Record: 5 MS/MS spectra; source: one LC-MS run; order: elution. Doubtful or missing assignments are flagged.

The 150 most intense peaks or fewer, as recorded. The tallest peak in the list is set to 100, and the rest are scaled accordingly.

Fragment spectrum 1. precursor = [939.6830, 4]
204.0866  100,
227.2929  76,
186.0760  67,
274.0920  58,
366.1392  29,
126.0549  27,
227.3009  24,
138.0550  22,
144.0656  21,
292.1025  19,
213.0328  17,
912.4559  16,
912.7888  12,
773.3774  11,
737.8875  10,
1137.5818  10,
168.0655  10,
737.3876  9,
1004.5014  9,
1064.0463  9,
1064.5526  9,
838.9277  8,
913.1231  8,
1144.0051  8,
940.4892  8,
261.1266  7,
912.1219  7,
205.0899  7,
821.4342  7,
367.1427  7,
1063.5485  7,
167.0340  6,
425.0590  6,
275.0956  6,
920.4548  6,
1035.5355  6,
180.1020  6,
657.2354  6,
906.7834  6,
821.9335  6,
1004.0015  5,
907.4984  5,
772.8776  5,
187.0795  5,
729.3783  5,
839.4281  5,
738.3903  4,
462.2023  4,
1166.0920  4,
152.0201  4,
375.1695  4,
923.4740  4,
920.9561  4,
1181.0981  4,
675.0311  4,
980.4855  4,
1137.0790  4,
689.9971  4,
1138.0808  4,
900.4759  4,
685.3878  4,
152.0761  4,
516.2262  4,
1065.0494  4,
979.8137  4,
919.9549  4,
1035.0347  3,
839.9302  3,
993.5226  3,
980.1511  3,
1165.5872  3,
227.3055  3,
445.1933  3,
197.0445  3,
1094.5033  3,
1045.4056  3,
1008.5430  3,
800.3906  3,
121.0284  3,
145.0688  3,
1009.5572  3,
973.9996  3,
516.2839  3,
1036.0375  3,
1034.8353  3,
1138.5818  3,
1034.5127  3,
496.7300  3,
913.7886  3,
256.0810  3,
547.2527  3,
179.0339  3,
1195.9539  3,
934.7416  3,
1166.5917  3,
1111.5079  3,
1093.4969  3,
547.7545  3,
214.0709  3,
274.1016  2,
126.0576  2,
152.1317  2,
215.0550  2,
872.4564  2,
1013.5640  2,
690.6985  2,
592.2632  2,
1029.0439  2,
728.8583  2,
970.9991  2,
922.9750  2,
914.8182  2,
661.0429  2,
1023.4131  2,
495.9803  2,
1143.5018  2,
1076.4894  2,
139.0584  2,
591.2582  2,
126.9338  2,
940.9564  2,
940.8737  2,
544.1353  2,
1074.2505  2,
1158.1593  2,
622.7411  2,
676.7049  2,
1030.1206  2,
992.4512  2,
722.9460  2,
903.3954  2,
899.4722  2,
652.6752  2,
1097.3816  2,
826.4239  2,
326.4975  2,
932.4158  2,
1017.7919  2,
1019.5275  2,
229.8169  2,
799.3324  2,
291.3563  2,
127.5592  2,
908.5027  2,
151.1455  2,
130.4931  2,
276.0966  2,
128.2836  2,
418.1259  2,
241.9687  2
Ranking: no confident match

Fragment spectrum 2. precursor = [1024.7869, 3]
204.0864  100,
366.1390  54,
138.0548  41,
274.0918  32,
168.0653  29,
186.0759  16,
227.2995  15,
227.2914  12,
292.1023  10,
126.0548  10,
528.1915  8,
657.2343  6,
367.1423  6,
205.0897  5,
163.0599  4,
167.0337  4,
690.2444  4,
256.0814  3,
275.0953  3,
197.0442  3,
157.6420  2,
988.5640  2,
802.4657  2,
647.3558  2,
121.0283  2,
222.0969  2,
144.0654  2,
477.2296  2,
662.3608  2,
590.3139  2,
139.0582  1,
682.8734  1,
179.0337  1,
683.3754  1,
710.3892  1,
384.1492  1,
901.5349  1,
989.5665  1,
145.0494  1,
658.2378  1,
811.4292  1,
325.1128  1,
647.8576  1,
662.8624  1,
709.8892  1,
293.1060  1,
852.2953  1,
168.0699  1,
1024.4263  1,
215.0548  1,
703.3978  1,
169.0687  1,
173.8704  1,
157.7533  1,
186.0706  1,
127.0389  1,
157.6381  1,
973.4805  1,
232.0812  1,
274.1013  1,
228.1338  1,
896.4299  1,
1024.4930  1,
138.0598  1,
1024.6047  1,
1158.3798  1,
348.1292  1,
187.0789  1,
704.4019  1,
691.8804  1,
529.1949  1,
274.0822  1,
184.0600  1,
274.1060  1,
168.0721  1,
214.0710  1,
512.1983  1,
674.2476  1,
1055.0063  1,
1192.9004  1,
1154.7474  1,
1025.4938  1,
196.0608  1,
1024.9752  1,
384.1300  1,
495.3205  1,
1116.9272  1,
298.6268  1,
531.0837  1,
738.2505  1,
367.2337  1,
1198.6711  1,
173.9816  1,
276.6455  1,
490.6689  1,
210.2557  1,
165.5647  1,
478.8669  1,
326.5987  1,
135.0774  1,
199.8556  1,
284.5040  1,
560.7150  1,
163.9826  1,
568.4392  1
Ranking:
#1 NLSVVILGASDK carrying about 1857 Da of N-glycan of unsettled composition, 0.90
Fragment matches: 204.09 HexNAc oxonium, 366.14 HexHexNAc oxonium, 138.05 HexNAc fragment oxonium, 274.09 NeuAc-H2O oxonium, 168.07 HexNAc-2H2O oxonium, 186.08 HexNAc-H2O oxonium, 292.10 NeuAc oxonium, 528.19 Hex2HexNAc oxonium, 657.23 HexHexNAcNeuAc oxonium, 367.14 HexHexNAc oxonium 13C, 205.09 HexNAc oxonium 13C, 275.10 NeuAc-H2O oxonium 13C, 988.56 y10, 802.47 y8, 144.07 HexNAc fragment oxonium, 477.23 y5, 590.31 y6, 139.06 HexNAc fragment oxonium 13C, 710.39 Y1^2+ 13C, 901.53 y9, 989.57 y10 13C, 658.24 HexHexNAcNeuAc oxonium 13C, 811.43 Y2^2+, 709.89 Y1^2+, 293.11 NeuAc oxonium 13C, 169.07 HexNAc-2H2O oxonium 13C, 274.10 int(ASD), 187.08 HexNAc-H2O oxonium 13C, 529.19 Hex2HexNAc oxonium 13C

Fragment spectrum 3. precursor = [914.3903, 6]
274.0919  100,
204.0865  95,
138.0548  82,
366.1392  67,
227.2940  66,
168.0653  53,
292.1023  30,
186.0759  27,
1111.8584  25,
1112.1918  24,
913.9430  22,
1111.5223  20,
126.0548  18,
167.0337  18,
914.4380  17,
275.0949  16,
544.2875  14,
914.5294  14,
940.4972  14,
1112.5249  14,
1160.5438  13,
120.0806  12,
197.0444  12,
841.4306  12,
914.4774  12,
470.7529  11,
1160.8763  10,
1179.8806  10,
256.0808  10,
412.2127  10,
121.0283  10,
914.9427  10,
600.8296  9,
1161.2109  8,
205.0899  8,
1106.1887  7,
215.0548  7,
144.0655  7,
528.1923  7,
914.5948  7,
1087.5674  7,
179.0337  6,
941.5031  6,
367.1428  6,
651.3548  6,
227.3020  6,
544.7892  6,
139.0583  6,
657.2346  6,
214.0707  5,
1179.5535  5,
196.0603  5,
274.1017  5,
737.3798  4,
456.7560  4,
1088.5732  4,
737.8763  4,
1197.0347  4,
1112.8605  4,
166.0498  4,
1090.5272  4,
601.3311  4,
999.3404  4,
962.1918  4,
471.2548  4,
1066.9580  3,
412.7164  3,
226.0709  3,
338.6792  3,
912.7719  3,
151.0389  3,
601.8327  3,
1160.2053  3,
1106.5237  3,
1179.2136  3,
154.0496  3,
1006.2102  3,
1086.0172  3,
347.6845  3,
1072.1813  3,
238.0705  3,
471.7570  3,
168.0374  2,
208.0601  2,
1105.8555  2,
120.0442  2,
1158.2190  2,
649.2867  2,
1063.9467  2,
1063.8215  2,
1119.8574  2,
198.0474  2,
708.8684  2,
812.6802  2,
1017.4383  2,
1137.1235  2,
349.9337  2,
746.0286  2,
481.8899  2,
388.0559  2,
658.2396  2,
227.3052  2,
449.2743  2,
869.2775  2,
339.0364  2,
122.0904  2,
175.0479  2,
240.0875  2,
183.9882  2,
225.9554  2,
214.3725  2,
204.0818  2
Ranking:
#1 RHAELSFVFLTDGVTGN[+2350.8304]DSLHESAHSM[+15.9949]R picked at isotope +1, 0.90
Fragment matches: 274.09 NeuAc-H2O oxonium, 204.09 HexNAc oxonium, 138.05 HexNAc fragment oxonium, 366.14 HexHexNAc oxonium, 168.07 HexNAc-2H2O oxonium, 292.10 NeuAc oxonium, 186.08 HexNAc-H2O oxonium, 1111.86 Y1^3+ 13C, 1112.19 Y1^3+ 13C2, 1111.52 Y1^3+, 275.09 NeuAc-H2O oxonium 13C, 544.29 b9^2+, 940.50 b8, 1112.52 Y1^3+ 13C3, 1160.54 Y1+Fuc^3+ 13C, 120.08 imm(F), 841.43 b7, 470.75 b8^2+, 1160.88 Y1+Fuc^3+ 13C2, 1179.88 Y2^3+ 13C2, 412.21 b7-18^2+, 600.83 b10^2+, 1161.21 Y1+Fuc^3+ 13C3, 205.09 HexNAc oxonium 13C, 144.07 HexNAc fragment oxonium, 528.19 Hex2HexNAc oxonium, 1087.57 b9, 941.50 b8 13C, 367.14 HexHexNAc oxonium 13C, 651.35 b11^2+, 544.79 b9^2+ 13C, 139.06 HexNAc fragment oxonium 13C, 657.23 HexHexNAcNeuAc oxonium, 1179.55 Y2^3+ 13C, 274.10 int(TDG), 737.38 b13^2+, 1088.57 b9 13C, 737.88 b13^2+ 13C, 601.33 b10^2+ 13C, 471.25 b8^2+ 13C, 412.72 b7-18^2+ 13C, 338.68 b6-18^2+, 601.83 b10^2+ 13C2, 1160.21 Y1+Fuc^3+, 1179.21 Y2^3+, 1006.21 Y5^4+, 347.68 b6^2+, 471.76 b8^2+ 13C2, 708.87 b12^2+, 658.24 HexHexNAcNeuAc oxonium 13C

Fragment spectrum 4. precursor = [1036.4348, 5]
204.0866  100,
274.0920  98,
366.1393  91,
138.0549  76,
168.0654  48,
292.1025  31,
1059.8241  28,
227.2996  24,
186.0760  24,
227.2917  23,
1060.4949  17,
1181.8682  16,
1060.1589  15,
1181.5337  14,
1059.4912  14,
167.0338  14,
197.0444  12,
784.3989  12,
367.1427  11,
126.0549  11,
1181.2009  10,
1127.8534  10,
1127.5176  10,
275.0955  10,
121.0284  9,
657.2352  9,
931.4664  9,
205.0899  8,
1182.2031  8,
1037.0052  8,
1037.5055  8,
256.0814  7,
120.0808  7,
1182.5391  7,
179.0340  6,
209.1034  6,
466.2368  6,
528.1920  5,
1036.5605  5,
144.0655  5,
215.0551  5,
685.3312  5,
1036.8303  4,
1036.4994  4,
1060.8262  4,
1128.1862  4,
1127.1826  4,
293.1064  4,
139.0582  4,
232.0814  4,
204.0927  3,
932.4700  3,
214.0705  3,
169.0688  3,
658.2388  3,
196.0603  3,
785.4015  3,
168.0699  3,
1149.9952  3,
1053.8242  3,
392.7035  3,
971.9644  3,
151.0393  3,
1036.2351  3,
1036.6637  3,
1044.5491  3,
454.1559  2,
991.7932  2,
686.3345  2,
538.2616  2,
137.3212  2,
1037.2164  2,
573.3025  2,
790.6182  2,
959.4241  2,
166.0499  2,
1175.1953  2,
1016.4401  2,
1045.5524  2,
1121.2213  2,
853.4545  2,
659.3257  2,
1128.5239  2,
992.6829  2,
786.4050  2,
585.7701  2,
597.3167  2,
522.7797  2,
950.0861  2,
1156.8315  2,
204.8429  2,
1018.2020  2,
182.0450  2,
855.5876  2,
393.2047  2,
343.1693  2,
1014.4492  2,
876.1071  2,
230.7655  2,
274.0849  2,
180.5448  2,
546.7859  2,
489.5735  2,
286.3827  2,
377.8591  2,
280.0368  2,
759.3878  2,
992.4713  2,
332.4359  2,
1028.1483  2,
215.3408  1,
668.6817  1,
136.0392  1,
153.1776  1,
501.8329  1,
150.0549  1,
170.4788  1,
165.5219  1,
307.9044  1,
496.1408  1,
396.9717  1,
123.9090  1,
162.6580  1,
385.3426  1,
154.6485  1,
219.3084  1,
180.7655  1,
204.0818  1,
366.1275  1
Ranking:
#1 HAELSFVFLTDGVTGN[+2204.7724]DSLHESAHSM[+15.9949]R, 0.90
Fragment matches: 204.09 HexNAc oxonium, 274.09 NeuAc-H2O oxonium, 366.14 HexHexNAc oxonium, 138.05 HexNAc fragment oxonium, 168.07 HexNAc-2H2O oxonium, 292.10 NeuAc oxonium, 1059.82 Y1^3+ 13C, 186.08 HexNAc-H2O oxonium, 1060.49 Y1^3+ 13C3, 1181.87 Y3^3+ 13C2, 1060.16 Y1^3+ 13C2, 1181.53 Y3^3+ 13C, 1059.49 Y1^3+, 784.40 b7, 367.14 HexHexNAc oxonium 13C, 1181.20 Y3^3+, 1127.85 Y2^3+ 13C2, 1127.52 Y2^3+ 13C, 275.10 NeuAc-H2O oxonium 13C, 657.24 HexHexNAcNeuAc oxonium, 931.47 b8, 205.09 HexNAc oxonium 13C, 1182.20 Y3^3+ 13C3, 120.08 imm(F), 209.10 b2, 466.24 b8^2+, 528.19 Hex2HexNAc oxonium, 144.07 HexNAc fragment oxonium, 685.33 b6, 1128.19 Y2^3+ 13C3, 1127.18 Y2^3+, 293.11 NeuAc oxonium 13C, 139.06 HexNAc fragment oxonium 13C, 932.47 b8 13C, 169.07 HexNAc-2H2O oxonium 13C, 658.24 HexHexNAcNeuAc oxonium 13C, 785.40 b7 13C, 392.70 b7^2+, 1044.55 b9, 991.79 Y0^3+, 686.33 b6 13C, 538.26 b5, 573.30 b10^2+, 1045.55 b9 13C, 659.33 b12^2+, 786.41 b7 13C2, 585.77 y10^2+, 522.78 b9^2+, 393.20 b7^2+ 13C, 343.17 b6^2+, 759.39 b14^2+

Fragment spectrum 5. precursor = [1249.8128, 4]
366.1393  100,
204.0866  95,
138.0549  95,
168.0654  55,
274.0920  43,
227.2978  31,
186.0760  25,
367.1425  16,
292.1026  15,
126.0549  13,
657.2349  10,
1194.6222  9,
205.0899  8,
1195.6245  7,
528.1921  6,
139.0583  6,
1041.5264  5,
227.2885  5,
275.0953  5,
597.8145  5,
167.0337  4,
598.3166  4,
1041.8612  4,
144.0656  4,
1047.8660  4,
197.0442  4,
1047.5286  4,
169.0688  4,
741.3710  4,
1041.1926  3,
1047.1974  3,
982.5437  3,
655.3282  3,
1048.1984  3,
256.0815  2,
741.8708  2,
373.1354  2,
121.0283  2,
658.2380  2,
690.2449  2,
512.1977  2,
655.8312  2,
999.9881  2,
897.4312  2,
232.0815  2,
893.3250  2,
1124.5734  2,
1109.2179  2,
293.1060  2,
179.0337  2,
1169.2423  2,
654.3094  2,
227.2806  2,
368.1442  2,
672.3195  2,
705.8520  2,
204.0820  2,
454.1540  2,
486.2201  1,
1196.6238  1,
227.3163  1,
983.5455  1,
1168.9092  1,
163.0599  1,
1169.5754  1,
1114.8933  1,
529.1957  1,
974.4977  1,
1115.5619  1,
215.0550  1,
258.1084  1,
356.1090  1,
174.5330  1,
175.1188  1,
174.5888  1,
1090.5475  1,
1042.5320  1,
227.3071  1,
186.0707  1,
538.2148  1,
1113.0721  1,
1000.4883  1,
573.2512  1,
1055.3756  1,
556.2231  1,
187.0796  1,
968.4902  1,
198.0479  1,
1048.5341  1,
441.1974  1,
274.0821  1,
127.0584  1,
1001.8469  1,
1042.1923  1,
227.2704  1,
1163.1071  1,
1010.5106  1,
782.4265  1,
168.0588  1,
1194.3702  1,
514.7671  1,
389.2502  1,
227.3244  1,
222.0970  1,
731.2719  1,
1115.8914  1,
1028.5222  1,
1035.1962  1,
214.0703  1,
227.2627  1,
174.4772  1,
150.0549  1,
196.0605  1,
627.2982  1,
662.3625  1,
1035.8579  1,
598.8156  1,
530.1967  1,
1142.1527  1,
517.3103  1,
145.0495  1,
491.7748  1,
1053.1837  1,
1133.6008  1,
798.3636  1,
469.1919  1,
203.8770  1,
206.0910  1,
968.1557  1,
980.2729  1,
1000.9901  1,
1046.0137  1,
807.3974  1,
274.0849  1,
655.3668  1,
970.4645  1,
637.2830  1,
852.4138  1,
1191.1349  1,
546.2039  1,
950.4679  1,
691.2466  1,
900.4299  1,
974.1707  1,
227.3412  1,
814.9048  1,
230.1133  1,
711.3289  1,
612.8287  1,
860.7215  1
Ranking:
#1 QEDLSVGSVLLTVN[+2059.7349]ATDPDSLQHQTIR, 0.90
Fragment matches: 366.14 HexHexNAc oxonium, 204.09 HexNAc oxonium, 138.05 HexNAc fragment oxonium, 168.07 HexNAc-2H2O oxonium, 274.09 NeuAc-H2O oxonium, 186.08 HexNAc-H2O oxonium, 367.14 HexHexNAc oxonium 13C, 292.10 NeuAc oxonium, 657.23 HexHexNAcNeuAc oxonium, 1194.62 y10, 205.09 HexNAc oxonium 13C, 1195.62 y10 13C, 528.19 Hex2HexNAc oxonium, 139.06 HexNAc fragment oxonium 13C, 275.10 NeuAc-H2O oxonium 13C, 597.81 y10^2+, 598.32 y10^2+ 13C, 144.07 HexNAc fragment oxonium, 1047.87 Y1^3+ 13C2, 1047.53 Y1^3+ 13C, 169.07 HexNAc-2H2O oxonium 13C, 741.37 y13^2+, 1047.20 Y1^3+, 982.54 y8, 655.33 y11^2+, 1048.20 Y1^3+ 13C3, 741.87 y13^2+ 13C, 373.14 b3, 658.24 HexHexNAcNeuAc oxonium 13C, 512.20 HexHexNAcFuc oxonium, 655.83 y11^2+ 13C, 897.43 b9-18, 1124.57 b11-17, 293.11 NeuAc oxonium 13C, 1169.24 Y3^3+ 13C, 654.31 b6-18, 368.14 HexHexNAc oxonium 13C2, 672.32 b6, 705.85 y12^2+, 486.22 b4, 1196.62 y10 13C2, 983.55 y8 13C, 1168.91 Y3^3+, 1169.58 Y3^3+ 13C2, 1114.89 Y2^3+, 529.20 Hex2HexNAc oxonium 13C, 258.11 b2, 356.11 b3-17, 175.12 y1, 573.25 b5, 556.22 b5-17, 187.08 HexNAc-H2O oxonium 13C, 598.82 y10^2+ 13C2, 530.20 Hex2HexNAc oxonium 13C2, 206.09 HexNAc oxonium 13C2, 230.11 int(QT)

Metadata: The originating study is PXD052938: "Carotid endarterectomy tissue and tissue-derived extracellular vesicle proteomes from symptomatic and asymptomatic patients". Sample origin: Homo sapiens. Peptides were generated by digestion with trypsin. Note that the data were acquired on Orbitrap Exploris 480 with HCD fragmentation.